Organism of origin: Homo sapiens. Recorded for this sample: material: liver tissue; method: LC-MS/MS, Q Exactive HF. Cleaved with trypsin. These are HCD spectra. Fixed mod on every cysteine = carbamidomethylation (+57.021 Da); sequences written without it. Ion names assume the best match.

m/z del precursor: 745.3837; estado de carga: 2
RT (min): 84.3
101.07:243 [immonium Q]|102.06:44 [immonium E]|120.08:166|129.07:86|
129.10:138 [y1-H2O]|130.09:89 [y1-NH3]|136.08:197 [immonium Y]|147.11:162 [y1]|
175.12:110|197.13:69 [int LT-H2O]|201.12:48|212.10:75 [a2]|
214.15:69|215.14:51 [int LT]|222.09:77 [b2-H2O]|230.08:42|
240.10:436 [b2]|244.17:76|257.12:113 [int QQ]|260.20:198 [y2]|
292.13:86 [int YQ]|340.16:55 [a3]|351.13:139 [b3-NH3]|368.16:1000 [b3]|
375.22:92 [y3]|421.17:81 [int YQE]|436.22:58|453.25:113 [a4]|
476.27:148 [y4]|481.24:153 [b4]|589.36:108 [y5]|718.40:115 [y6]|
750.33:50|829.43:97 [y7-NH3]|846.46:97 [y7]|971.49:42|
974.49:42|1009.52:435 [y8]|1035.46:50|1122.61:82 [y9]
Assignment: [Gln->pyro-Glu]-QQQIYQELTDLK [0.90]
PTMs: cyclisation to pyroglutamate on the N-terminus
Calculated monoisotopic mass: 1488.7460 Da
Explained intensity: 85%
Bonds covered: 10 of 11
Protein's organism: Homo sapiens
Measured neutral mass: 1488.753 Da